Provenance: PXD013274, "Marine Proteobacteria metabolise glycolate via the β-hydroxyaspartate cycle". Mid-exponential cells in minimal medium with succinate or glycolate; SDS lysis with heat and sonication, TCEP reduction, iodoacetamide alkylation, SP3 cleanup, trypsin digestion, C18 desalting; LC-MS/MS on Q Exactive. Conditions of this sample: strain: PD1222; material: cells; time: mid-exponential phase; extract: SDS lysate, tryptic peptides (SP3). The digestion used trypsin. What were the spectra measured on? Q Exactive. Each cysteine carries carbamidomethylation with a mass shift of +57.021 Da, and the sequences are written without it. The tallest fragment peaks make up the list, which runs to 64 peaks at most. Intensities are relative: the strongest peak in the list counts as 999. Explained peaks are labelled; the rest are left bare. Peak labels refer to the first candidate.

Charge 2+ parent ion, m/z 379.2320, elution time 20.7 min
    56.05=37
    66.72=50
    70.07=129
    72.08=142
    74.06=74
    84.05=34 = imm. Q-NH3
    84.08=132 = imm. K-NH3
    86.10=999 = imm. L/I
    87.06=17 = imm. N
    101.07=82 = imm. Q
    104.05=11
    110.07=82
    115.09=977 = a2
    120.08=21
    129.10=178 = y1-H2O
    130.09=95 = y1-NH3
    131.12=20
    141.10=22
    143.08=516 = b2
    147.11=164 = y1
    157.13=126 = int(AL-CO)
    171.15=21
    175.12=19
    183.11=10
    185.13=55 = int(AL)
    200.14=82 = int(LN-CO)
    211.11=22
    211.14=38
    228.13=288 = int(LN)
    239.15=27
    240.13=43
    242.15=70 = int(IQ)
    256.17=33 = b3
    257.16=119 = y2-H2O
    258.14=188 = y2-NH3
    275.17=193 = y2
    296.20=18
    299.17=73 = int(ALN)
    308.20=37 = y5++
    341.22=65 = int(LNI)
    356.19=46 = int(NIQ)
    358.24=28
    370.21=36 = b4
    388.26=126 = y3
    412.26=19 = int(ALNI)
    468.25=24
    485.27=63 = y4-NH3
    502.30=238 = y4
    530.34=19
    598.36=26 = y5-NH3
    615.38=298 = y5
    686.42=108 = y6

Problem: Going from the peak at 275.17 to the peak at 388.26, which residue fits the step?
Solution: The interval measures 113.09 and matches leucine or isoleucine (L/I), residue mass 113.08.

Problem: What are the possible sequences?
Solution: AALNIQK
Match probability: 0.99

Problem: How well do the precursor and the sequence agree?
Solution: The error is +0.1 ppm, given a calculated m/z of 379.2320.

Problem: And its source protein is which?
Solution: Acetolactate synthase small subunit (Pden_2170, A1B418), residues 2 to 8.